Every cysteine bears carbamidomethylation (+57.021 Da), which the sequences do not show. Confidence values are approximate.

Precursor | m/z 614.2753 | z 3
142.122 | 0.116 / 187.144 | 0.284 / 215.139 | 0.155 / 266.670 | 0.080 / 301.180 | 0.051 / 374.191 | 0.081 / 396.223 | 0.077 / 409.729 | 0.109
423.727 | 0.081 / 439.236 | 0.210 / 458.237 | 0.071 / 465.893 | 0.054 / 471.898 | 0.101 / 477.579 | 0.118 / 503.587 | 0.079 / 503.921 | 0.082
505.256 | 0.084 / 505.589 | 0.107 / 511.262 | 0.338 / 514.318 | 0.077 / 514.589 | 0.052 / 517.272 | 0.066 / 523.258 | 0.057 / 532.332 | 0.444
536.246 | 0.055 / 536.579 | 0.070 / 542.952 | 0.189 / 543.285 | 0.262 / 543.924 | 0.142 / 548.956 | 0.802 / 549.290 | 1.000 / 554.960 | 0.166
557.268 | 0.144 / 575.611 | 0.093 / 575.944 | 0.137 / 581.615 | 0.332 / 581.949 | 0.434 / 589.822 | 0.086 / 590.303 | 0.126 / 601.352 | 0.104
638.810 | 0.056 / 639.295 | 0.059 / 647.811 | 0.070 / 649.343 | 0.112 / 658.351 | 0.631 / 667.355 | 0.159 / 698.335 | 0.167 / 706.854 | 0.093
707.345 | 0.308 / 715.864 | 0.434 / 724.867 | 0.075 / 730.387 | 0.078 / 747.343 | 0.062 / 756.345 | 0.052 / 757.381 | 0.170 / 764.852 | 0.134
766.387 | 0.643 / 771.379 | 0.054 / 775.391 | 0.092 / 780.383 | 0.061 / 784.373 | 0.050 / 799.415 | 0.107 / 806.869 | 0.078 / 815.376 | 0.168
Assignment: ITDHR[Label:13C(6)15N(4)]NVS[Phospho]ES[Phospho]PNR[Label:13C(6)15N(4)]K[Label:13C(6)15N(2)]
Confidence in the match: firm, 99%
Mods: a heavy SILAC label on R5, phosphorylation on S8, phosphorylation on S10, a heavy SILAC label on R13 and a heavy SILAC label on K14
Share of listed intensity explained: 26%
Bonds covered: 4 of 13
Taxon: Homo sapiens
Neutral mass: 1839.804 Da
Annotated peaks: a2 (187.14); b2 (215.14); y4++ (266.67); y5-H3PO4++ (301.18); b6++ (374.19); b7++ (423.73); b8-H3PO4++ (458.24); y4-H2O (514.32); y4 (532.33); parent-H3PO4+++ (581.62); parent-H3PO4+++ 13C (581.95); y5-H3PO4 (601.35); y10-H3PO4++ (638.81); y11-H3PO4++ (707.35); y12-H3PO4++ (764.85); y13-H3PO4++ (815.38)

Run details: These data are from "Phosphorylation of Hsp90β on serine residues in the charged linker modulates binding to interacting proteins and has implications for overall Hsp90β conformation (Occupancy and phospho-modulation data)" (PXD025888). The analysed material came from Homo sapiens. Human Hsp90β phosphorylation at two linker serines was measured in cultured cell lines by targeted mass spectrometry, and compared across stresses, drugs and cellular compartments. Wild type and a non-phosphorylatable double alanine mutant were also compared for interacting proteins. Measurements were performed with Orbitrap Fusion as the instrument.